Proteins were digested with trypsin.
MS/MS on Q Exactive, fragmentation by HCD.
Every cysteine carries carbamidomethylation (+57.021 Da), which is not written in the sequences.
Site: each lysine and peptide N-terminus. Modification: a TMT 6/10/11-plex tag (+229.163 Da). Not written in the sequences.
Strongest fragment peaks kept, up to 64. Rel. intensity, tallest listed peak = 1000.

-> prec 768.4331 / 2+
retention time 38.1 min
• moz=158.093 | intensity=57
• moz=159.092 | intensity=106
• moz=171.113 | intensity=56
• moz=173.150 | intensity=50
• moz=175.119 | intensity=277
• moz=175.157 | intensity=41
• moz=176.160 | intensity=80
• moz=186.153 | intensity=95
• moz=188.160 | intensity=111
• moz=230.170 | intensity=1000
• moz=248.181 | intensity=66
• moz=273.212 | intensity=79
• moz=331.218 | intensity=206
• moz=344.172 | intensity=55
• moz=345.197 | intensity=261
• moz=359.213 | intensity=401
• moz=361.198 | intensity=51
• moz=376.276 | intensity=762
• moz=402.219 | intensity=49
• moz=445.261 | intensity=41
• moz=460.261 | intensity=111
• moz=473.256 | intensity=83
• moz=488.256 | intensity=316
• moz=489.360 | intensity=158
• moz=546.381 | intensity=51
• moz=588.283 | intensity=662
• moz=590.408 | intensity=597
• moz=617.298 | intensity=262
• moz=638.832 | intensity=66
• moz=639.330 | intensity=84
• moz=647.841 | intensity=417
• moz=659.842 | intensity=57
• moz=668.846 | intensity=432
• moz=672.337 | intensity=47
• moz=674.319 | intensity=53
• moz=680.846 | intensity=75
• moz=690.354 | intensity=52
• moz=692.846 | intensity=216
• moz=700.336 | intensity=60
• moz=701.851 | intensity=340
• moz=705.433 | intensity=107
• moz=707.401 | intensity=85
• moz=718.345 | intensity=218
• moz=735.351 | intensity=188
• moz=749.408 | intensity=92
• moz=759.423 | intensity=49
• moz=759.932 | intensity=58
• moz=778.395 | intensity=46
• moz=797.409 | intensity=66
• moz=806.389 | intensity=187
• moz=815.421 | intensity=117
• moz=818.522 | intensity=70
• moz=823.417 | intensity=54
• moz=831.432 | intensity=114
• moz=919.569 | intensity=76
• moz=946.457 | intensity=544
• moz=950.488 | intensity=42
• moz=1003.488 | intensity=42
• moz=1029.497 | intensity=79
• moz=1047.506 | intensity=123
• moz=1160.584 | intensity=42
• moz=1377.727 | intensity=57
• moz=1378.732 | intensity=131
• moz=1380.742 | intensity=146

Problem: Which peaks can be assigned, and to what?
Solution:
- y1, 376.276
- y2, 489.360
- y3, 590.408
- y4, 705.433
- y5, 818.522
- y6, 919.569
- b1, 359.213
- b2, 488.256
- b3, 617.298
- b4, 718.345
- b5, 831.432
- b6, 946.457
- b7, 1047.506
- b8, 1160.584
- b4-H2O, 700.336
- b7-H2O, 1029.497
- a1, 331.218
- a2, 460.261
- a4, 690.354
- prec-H2O++, 759.423
- intact tag, 230.170

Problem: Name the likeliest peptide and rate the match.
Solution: EEETLDTIK
Confidence in the match: confident
Runners-up: n/a

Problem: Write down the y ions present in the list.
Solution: y1, y2, y3, y4, y5 and y6.

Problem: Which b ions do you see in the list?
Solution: b1, b2, b3, b4, b5, b6, b7 and b8.

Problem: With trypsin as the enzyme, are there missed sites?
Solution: None.

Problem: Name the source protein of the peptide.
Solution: ATP-dependent RNA helicase DDX19A (Ddx19a, Q61655), residues 299 to 307; it is shared, with other genes numbering 1.